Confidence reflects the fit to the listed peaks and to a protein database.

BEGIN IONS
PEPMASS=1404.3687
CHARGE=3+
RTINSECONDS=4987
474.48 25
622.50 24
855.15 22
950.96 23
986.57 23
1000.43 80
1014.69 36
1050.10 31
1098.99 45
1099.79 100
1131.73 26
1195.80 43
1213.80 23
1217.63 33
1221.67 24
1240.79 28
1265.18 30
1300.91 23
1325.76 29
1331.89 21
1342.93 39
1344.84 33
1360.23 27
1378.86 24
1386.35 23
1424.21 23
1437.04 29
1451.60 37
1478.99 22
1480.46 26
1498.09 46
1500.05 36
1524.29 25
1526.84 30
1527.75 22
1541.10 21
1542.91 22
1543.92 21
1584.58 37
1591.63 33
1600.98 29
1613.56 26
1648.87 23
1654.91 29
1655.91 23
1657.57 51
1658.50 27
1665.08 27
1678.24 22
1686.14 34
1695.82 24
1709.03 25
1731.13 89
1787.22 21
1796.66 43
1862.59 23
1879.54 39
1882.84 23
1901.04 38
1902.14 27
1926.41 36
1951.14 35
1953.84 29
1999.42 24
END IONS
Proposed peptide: TPGDLTFEIINELVDEIVVVEETEIAESILFMMESQK - 90%
Calculated mass: 4210.0841 Da; Error: +0.0 ppm; Explained intensity: 19%; Protein: L-threonine dehydratase catabolic TdcB (tdcB, Q182J9); Position in protein: 238-274; Measured neutral mass: 4210.084 Da; Order taken from the database: T1-V14, D15-V18, E21-E24, I25-E27, S28-M32, M33-K37
Annotation:
mz,ion
622.50,y5
1000.43,b18^2+
1098.99,b20^2+
1213.80,y10
1325.76,y11-17
1342.93,y11 or b24^2+
1500.05,b27^2+
1526.84,y13
1527.75,y13 isotope
1542.91,b14
1543.92,b14 isotope
1882.84,b17-17

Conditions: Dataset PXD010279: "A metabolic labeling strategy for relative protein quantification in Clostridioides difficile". The sample under study is from Clostridioides difficile 630. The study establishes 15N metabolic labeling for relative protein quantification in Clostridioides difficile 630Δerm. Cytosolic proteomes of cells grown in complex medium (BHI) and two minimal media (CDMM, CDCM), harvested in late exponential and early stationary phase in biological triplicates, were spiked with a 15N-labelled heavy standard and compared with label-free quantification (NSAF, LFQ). Proteolysis was carried out with trypsin. Mass spectrometer: LTQ Orbitrap Velos. Fragmentation method: CID. Low-resolution MS/MS; allow 0.5 m/z on fragment masses.